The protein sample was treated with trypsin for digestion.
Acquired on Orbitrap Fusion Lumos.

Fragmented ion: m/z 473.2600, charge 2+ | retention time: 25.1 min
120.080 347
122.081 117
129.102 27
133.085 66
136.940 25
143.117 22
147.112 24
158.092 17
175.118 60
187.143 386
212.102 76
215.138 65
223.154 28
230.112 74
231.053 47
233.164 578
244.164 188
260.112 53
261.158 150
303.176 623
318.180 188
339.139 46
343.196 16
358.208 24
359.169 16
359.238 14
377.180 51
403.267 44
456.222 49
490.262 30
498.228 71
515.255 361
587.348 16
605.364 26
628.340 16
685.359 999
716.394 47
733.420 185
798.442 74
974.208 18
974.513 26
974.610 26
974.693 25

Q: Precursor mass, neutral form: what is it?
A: That works out to 944.505 Da: (m/z − 1.00728) × 2.

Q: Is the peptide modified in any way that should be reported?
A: No.

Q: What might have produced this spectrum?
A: FIGLPDQR
Confidence in the match: 99%

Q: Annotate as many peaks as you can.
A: y6+ = 685.359; y2+ = 303.176; a2+ = 233.164; y4+ = 515.255; imm. F = 120.080; b3+ = 318.180; b2+ = 261.158; y7+ = 798.442; y4-NH3+ = 498.228; y1+ = 175.118; y1-NH3+ = 158.092; y5+ = 628.340

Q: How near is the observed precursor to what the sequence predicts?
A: Since the calculated m/z is 473.2613, the error works out to -2.7 ppm.

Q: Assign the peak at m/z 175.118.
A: m/z: 175.118 | Ion: y1+ | Description: the last residue (R), charge 1+

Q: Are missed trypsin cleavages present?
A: None present.